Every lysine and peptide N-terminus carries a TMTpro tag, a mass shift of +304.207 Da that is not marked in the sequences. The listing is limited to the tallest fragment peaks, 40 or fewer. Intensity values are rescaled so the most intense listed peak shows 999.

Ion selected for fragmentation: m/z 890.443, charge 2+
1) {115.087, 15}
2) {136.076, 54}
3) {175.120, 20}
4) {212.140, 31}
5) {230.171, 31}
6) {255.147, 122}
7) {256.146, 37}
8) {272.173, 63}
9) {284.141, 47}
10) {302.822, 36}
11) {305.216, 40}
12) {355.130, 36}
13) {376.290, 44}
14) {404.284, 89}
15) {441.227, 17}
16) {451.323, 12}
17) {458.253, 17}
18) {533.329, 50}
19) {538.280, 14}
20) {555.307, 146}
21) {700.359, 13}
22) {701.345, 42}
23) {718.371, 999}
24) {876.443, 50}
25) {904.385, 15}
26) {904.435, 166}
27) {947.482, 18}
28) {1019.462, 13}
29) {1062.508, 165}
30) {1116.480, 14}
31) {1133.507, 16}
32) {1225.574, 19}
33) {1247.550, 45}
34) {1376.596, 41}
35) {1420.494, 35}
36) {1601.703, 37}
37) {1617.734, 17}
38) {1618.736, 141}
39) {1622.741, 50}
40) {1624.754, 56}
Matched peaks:
175.120  y1 +R
272.173  y2 +P
458.253  y3 +W
555.307  y4 +P
718.371  y5 +Y
904.435  y7 +AD
1019.462  y8 +D
1133.507  y9 +N
1247.550  y10 +N
1376.596  y11 +E
404.284  b1 +V
533.329  b2 +E
876.443  b5 +NND
947.482  b6 +A
1062.508  b7 +D
1225.574  b8 +Y
255.147  y2-NH3
441.227  y3-NH3
538.280  y4-NH3
701.345  y5-NH3
1116.480  y9-NH3
376.290  a1
256.146  int PW-CO
284.141  int PW
136.076  immonium Y
305.216  cleaved tag
Rank 1: VENNDADYPWPR, 99%
Modified residues: only the fixed ones
Chemical formula: C73[13C]7H115N19[15N]2O25
Calculated mass: 1778.8549 Da
Intensity explained: 82%
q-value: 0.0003
Organism: Mus musculus

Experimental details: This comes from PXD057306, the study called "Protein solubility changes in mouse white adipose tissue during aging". Source organism: Mus musculus. Sample details: run type: fraction series; material: white adipose tissue; fraction: basic pH reverse phase fraction 19. The protease used was trypsin. The instrument in this experiment was Q Exactive HF; ions were fragmented by HCD.